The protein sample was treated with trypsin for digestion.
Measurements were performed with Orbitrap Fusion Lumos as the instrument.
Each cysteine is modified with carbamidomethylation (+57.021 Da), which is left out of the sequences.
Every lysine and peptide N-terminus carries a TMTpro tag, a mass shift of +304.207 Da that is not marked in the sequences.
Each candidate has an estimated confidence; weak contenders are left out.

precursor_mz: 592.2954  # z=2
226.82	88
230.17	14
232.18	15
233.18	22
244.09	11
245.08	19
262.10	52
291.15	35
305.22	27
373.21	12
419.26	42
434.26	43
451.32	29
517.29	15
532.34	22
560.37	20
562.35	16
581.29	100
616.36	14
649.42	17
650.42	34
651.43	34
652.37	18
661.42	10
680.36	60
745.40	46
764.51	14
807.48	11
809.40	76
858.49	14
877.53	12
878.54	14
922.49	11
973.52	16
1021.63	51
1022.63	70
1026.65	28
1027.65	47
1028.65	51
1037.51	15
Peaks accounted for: 244.09 [y2-H2O], 245.08 [y2-NH3], 262.10 [y2], 305.22 [tag ion], 434.26 [b1], 517.29 [b2-CH4SO], 581.29 [b2], 616.36 [b3-CH4SO], 652.37 [a3], 680.36 [b3], 745.40 [b4-CH4SO], 809.40 [b4], 858.49 [b5-CH4SO], 922.49 [b5], 973.52 [b6-CH4SO], 1037.51 [b6]
Potential peptides:
  EM[Oxidation]VELDQ, probability 99%
Formula: C43[13C]7H83N9[15N]2O19S
Calculated monoisotopic mass: 1182.5763 Da
Error: -0.0 ppm
Backbone bonds with an ion: 6 of 6
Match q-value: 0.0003
Observed mass: 1182.576 Da